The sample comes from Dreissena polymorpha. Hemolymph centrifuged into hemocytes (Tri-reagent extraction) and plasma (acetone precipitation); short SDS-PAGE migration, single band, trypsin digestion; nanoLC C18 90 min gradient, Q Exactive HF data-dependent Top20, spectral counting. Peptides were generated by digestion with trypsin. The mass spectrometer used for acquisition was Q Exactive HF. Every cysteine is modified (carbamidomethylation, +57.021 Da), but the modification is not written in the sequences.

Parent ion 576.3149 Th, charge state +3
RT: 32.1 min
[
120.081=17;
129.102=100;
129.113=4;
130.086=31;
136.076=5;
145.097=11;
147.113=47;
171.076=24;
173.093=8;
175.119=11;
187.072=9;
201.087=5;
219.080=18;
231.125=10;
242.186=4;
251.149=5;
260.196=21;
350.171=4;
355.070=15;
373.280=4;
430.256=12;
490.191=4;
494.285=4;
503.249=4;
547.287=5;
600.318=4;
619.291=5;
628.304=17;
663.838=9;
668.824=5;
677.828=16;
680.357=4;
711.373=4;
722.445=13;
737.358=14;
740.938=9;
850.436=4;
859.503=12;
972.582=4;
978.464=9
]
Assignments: y1 +K 147.113, y2 +L 260.196, y3 +I 373.280, y6 +SYV 722.445, y7 +H 859.503, y7²⁺ 430.256, y8 +L 972.582, y12²⁺ 740.938, b4 490.191, b8²⁺ 503.249, b10²⁺ +SY 628.304, b11²⁺ +V 677.828, y1-H2O 129.102, y1-NH3 130.086, y2-H2O 242.186, b10-H2O²⁺ 619.291, b11-H2O²⁺ 668.824, a2 219.080, internal HL 251.149, internal SYV 350.171, immonium Y 136.076
Assignment: DMKDKHLHSYVILK (prob. 99%)
PTMs: none; Monoisotopic mass: 1725.9236 Da; Error: -0.4 ppm; Intensity explained: 67%; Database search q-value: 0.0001; Protein: ADF-H domain-containing protein (DPMN_051335, A0A9D4CIT1); Organism: Dreissena polymorpha; Measured neutral mass: 1725.923 Da; Order taken from the database: D1-M2, K3-D4, K5-H6, S9-Y10